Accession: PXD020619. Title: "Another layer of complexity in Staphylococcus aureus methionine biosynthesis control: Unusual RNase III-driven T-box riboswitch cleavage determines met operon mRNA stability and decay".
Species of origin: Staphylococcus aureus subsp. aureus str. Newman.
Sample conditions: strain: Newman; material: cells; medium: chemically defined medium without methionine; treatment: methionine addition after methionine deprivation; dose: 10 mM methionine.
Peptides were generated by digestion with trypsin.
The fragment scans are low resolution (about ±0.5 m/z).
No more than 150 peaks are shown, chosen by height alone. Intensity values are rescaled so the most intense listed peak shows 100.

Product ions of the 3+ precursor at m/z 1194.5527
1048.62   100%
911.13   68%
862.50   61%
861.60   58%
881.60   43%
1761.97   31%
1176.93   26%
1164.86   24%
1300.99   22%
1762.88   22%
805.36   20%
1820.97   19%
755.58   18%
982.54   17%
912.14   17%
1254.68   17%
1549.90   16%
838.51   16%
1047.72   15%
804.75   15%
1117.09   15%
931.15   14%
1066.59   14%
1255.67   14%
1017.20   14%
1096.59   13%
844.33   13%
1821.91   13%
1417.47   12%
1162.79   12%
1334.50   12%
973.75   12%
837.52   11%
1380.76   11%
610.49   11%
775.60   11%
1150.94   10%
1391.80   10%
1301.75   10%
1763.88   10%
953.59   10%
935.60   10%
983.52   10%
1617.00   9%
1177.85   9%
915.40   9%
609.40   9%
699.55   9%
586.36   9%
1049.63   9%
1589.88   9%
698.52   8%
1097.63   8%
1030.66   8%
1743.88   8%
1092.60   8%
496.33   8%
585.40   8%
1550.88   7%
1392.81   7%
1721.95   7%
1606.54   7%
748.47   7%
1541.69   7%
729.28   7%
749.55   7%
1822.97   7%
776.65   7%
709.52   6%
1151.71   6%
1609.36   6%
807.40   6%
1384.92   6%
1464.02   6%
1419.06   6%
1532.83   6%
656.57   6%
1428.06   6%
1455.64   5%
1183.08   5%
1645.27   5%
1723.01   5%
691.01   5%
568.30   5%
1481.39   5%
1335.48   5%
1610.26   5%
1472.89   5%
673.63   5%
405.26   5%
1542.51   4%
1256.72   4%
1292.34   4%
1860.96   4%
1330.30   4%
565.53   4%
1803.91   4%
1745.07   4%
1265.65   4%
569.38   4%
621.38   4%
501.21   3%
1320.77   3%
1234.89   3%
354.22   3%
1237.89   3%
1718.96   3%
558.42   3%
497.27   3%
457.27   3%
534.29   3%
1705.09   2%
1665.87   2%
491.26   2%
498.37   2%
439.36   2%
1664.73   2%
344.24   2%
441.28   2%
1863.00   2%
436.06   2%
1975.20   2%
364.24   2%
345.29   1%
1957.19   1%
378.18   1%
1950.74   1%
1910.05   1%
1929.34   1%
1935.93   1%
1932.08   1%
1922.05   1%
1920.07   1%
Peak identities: 344.24 is a3, 354.22 is b3-H2O, 501.21 is b4, 656.57 is y6, 691.01 is b12++, 709.52 is y7-H2O, 755.58 is b13++, 775.60 is y16++, 861.60 is b15++, 881.60 is y18++, 911.13 is b16++, 915.40 is b8, 931.15 is y19++, 982.54 is y10, 983.52 is y10 13C, 1017.20 is b18++, 1164.86 is b21++, 1254.68 is y13, 1255.67 is y13 13C, 1265.65 is b11, 1300.99 is b24++, 1334.50 is y26++, 1380.76 is b12, 1384.92 is b26++, 1391.80 is y14, 1392.81 is y14 13C, 1464.02 is b28++, 1549.90 is y16, 1550.88 is y16 13C, 1721.95 is b15, 1723.01 is b15 13C, 1743.88 is y18-H2O, 1745.07 is y18-H2O 13C, 1761.97 is y18, 1762.88 is y18 13C, 1803.91 is b16-NH3, 1820.97 is b16, 1821.91 is b16 13C, 1860.96 is y19
Candidate: AYHENNGEGHRDEVIVPDSAHGTNPASASFAGFK (99%)
Molecular formula: C154H225N47O53 | Intensity explained: 43% | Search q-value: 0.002 | Species: Staphylococcus aureus | Precursor neutral mass: 3580.636 Da | Stretches of unproven order: A1-E4, N5-E8, G9-R11, V14-I15, P17-D18, S19-A20, G22-N24, P25-A26, S27-A28, S29-K34